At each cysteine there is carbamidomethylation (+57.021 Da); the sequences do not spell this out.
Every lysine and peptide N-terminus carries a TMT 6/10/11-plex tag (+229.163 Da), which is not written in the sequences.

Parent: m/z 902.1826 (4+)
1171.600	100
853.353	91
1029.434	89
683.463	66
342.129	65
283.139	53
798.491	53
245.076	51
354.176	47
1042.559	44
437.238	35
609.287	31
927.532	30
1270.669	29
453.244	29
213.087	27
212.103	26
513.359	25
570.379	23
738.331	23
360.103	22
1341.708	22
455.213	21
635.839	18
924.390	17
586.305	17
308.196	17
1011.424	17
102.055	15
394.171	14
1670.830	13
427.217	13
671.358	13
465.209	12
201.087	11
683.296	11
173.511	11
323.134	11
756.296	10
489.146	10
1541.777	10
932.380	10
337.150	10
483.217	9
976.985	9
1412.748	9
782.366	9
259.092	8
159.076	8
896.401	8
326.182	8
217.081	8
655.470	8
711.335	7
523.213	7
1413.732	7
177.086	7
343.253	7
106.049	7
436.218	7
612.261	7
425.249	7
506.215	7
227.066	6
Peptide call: LGLGIDEDEVAAEEPNAAVPDEIPPLEGDEDAS
Assignment confidence: almost certain
Modifications: only the fixed ones
Elemental formula: C151[13C]4H242N35[15N]O62
Theoretical neutral mass: 3604.6995 Da
Intensity explained: 65%
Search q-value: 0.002
From protein: Heat shock protein HSP 90-beta (HSP90AB1, P08238)
Position in protein: 686-718
Protein's organism: Homo sapiens
Measured neutral mass: 3604.701 Da
Order not fixed by the main ion series: G2-L3, P15-I23, P25-D31
Interpreted peaks: 1171.600 [b9] | 1029.434 [y10] | 683.463 [b5] | 342.129 [int. PDE] | 283.139 [int. PNA] | 798.491 [b6] | 354.176 [int. PNAA] | 1042.559 [b8] | 437.238 [int. EIPP] | 609.287 [int. PPLEGD] | 927.532 [b7] | 1270.669 [b10] | 453.244 [int. PNAAV] | 513.359 [b3] | 570.379 [b4] | 360.103 [int. DED] | 1341.708 [b11] | 455.213 [int. PDEI] | 308.196 [int. IPP] | 1011.424 [y10-H2O] | 102.055 [imm(E)] | 1670.830 [b14] | 489.146 [int. DEDE] | 1541.777 [b13] | 932.380 [y9] | 1412.748 [b12] | 159.076 [y2-H2O] | 655.470 [a5] | 177.086 [y2] | 343.253 [b1] | 106.049 [y1]

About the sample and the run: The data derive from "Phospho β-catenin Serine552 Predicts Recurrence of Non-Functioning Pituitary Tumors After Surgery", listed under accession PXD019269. Organism of origin: Homo sapiens. Conditions of this sample: material: pituitary tumour tissue; clinical group: non-functioning pituitary tumour; extract: TiO2 phosphopeptide enrichment; tmt channels: non-invasive/non-recurrent (126), invasive (127, 129), recurrent (130); fraction: bRPLC fraction 10. Digestion enzyme: trypsin. Acquisition: HCD on LTQ Orbitrap.